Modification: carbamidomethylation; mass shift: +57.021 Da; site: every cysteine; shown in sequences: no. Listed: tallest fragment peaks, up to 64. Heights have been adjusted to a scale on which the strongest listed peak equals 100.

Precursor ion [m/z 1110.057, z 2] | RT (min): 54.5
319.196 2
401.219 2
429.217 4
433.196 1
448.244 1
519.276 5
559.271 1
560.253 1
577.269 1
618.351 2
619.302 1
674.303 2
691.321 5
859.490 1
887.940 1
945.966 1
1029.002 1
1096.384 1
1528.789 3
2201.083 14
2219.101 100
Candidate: QAFVMNPDQTVEQLVAETAK
How sure: 90%
Mods: none
Elemental formula: C96H155N25O33S
Calculated mass: 2218.0940 Da
Bond coverage: 7 of 19
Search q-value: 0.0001
Protein match: Elongation factor Ts (tsf, B8GWS2)
Position in protein: 255-274
Protein's organism: Caulobacter vibrioides
Stretches of unproven order: Q1-M5, P7-E12, Q13-L14, T18-K20
Fragment annotation: 319.20: y3, 429.22: b4-NH3, 448.24: y4, 519.28: y5, 559.27: b5-H2O, 560.25: b5-NH3, 577.27: b5, 618.35: y6, 674.30: b6-NH3, 691.32: b6, 859.49: y8, 1528.79: y14, 2219.10: parent

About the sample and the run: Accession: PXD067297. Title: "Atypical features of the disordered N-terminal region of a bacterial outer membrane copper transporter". Source organism: Caulobacter vibrioides NA1000. Experimental condition: strain: NA1000; medium: PYE. Enzyme: trypsin. The data come from timsTOF Pro.